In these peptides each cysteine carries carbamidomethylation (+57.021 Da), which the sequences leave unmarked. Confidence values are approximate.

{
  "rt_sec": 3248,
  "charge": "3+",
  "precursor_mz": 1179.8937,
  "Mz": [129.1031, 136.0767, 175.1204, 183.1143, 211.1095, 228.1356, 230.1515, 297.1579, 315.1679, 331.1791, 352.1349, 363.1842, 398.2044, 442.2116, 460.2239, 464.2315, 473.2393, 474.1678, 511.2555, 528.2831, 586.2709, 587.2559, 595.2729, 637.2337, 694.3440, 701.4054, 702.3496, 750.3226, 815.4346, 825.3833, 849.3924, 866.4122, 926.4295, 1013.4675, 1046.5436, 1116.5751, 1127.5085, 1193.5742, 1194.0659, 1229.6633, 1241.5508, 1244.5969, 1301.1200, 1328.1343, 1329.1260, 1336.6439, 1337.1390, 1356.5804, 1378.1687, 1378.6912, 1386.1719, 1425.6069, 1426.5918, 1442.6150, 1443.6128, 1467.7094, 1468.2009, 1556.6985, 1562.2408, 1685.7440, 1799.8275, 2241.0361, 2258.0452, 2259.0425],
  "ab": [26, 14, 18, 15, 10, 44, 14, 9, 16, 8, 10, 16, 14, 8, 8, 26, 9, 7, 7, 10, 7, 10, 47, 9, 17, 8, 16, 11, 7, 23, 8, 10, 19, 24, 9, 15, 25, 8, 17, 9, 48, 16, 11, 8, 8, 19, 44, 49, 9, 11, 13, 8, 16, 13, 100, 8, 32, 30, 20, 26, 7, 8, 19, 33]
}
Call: LNSTGMYVANTKPGGFTIEISN[+0.9840]NNSTMVMTGMR - highly likely
Mods: deamidation on N22
Calculated monoisotopic mass: 3536.6408 Da
Precursor mass error: +5.2 ppm
Share of listed intensity explained: 76%
Backbone bonds with an ion: 23 of 32
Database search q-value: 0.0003
Precursor neutral mass: 3536.659 Da
Marked peaks:
ion	m/z
y1	175.1204
y3	363.1842
y4	464.2315
y5	595.2729
y6	694.3440
y7	825.3833
y8	926.4295
y9	1013.4675
y10	1127.5085
y11	1241.5508
y12	1356.5804
y13	1443.6128
y14	1556.6985
y15	1685.7440
y21	2258.0452
y22^2	1193.5742
y24^2	1301.1200
y25^2	1336.6439
y26^2	1386.1719
y27^2	1467.7094
b2	228.1356
b3	315.1679
b5	473.2393
b8	866.4122
y13-H2O	1425.6069
y13-NH3	1426.5918
y25-NH3^2	1328.1343
b2-NH3	211.1095
b3-H2O	297.1579
b4-H2O	398.2044
b6-H2O	586.2709
b6-NH3	587.2559
b7-NH3	750.3226
b8-NH3	849.3924
int(TK)	230.1515
int(GMY)	352.1349
int(PGGFT)	460.2239
imm(Y)	136.0767
y22^2 iso1	1194.0659
y25^2 iso1	1337.1390
y21 iso1	2259.0425

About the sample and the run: Digestion protease: trypsin. Spectra were recorded on Orbitrap Exploris 480 using HCD fragmentation.